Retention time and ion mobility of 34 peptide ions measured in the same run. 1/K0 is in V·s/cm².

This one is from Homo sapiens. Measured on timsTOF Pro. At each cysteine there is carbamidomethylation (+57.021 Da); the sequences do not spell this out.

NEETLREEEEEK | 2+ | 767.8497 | 19.8 min | 0.997
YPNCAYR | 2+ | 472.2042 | 21.2 min | 0.826
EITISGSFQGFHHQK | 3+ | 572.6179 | 42.2 min | 0.845
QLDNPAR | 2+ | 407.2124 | 14.8 min | 0.763
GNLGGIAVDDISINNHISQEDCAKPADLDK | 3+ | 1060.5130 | 62.6 min | 1.157
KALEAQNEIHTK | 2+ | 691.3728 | 17.0 min | 0.995
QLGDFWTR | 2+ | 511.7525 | 56.8 min | 0.833
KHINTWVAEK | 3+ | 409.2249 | 18.1 min | 0.763
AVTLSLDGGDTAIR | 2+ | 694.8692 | 57.2 min | 0.986
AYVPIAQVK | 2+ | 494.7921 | 42.3 min | 0.860
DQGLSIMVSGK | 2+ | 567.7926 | 51.0 min | 0.902
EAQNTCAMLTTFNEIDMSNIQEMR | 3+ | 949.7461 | 88.5 min | 0.992
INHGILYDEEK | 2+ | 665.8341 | 30.9 min | 0.966
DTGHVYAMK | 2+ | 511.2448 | 20.2 min | 0.835
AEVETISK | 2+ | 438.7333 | 19.9 min | 0.764
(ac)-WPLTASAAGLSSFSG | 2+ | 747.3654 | 79.0 min | 1.077
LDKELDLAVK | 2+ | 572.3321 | 41.0 min | 0.934
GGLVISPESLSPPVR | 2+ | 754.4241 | 70.3 min | 1.015
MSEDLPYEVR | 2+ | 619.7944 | 48.5 min | 0.919
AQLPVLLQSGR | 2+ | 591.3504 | 56.8 min | 0.902
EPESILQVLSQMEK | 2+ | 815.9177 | 94.9 min | 1.050
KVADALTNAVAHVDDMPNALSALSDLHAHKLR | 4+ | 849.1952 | 78.5 min | 1.054
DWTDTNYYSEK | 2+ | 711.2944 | 46.9 min | 0.980
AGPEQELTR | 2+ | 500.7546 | 25.2 min | 0.806
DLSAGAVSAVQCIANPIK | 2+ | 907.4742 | 77.3 min | 1.115
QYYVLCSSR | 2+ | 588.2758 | 38.6 min | 0.918
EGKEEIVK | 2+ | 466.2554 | 4.2 min | 0.837
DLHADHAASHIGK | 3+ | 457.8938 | 15.5 min | 0.769
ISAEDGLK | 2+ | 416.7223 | 26.2 min | 0.770
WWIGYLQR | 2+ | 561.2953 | 71.9 min | 0.890
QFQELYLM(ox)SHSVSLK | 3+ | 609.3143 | 68.4 min | 0.850
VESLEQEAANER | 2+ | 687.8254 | 33.8 min | 0.950
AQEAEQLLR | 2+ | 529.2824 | 34.3 min | 0.859
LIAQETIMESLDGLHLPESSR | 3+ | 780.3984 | 86.9 min | 1.011